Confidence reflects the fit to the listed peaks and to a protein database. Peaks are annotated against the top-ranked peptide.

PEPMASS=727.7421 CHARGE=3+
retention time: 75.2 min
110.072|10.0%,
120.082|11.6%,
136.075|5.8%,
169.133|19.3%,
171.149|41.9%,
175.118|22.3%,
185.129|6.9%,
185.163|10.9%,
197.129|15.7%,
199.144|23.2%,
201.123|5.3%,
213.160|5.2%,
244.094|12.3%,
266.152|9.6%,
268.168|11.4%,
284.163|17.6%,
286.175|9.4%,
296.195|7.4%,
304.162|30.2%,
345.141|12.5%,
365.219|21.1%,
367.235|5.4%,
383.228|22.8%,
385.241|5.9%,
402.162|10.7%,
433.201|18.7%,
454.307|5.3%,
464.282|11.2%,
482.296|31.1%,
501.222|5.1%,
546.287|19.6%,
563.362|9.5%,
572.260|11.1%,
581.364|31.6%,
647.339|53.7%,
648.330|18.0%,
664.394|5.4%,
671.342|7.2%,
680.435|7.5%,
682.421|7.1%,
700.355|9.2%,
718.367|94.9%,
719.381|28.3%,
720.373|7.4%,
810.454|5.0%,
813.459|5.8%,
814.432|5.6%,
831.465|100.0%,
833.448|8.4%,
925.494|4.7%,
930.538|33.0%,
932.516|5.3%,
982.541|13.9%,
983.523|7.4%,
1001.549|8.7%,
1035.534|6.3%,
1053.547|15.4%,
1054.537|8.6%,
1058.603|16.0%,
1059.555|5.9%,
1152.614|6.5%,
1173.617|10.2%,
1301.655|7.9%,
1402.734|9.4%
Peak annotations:
169.133 VP-28 internal
171.149 a2
175.118 y1
185.129 IA internal
185.163 VI-28 internal
197.129 VP internal
199.144 b2
201.123 VT internal
213.160 VI internal
244.094 GAD internal
266.152 PVS-18 internal
268.168 VSV-18 internal
284.163 PVS internal
286.175 VSV internal
296.195 b3
304.162 y2
345.141 TGAD internal
383.228 VPVS internal
433.201 y3
464.282 b5-18
482.296 b5
546.287 y4
563.362 b6-18
581.364 b6
647.339 y5
680.435 b7
700.355 y6-18
718.367 y6
813.459 y7-18
814.432 y7-17
831.465 y7
930.538 y8
983.523 y20-17(2+)
1001.549 y9
1058.603 y10
1173.617 y11
1301.655 y13
1402.734 y14
Top candidate: VVPVSVVVTGADGAVIATLEER, 98%
PTMs: none
Chemical formula: C96H165N25O32
Precursor mass error: -0.4 ppm
Cleavages seen: 18 of 21
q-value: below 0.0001
Measured neutral mass: 2180.204 Da
Stretches of unproven order: V4-S5, G10-A11

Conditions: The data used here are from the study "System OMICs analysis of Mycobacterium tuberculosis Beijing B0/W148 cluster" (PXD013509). Species: Mycobacterium tuberculosis. Sample details: material: cells; medium: Middlebrook 7H9 with OADC; extract: whole-cell lysate, in-gel trypsin digest. Enzyme used for proteolysis: trypsin. Instrument: Q Exactive.